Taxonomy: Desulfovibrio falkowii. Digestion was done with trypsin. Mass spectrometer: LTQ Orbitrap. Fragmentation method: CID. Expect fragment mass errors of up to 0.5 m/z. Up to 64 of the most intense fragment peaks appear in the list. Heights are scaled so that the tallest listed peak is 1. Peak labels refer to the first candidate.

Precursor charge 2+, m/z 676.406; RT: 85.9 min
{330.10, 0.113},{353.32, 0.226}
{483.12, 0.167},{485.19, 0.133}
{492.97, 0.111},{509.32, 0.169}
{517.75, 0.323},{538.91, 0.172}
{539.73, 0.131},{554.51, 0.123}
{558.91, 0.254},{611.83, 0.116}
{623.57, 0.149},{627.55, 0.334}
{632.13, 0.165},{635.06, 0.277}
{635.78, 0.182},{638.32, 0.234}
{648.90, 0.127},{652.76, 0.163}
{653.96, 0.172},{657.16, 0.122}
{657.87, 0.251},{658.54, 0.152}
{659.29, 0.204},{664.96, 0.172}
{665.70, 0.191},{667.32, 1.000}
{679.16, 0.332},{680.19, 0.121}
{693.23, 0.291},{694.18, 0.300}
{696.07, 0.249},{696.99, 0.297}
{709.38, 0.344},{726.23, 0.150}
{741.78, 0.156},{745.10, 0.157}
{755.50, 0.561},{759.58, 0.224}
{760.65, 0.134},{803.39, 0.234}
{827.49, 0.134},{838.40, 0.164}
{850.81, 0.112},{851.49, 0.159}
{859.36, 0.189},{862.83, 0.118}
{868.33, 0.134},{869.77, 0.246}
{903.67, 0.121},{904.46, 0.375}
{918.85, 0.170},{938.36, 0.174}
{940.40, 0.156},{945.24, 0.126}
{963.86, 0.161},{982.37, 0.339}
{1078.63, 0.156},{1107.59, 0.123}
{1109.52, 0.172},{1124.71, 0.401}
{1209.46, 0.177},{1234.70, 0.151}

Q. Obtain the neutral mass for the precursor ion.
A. 1350.797 Da. Working: subtract the proton mass 1.00728 from the m/z, then multiply by 2.

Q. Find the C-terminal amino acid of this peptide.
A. R, arginine.

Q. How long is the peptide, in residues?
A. Its length is 13 residues.

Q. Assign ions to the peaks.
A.
parent-H2O^2	667.32
y7	755.50
y11	1124.71
y9	982.37
b4-NH3	353.32
y8-H2O	851.49
b11	1078.63
y6	658.54

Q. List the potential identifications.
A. QVAALNPATIVVR, 0.99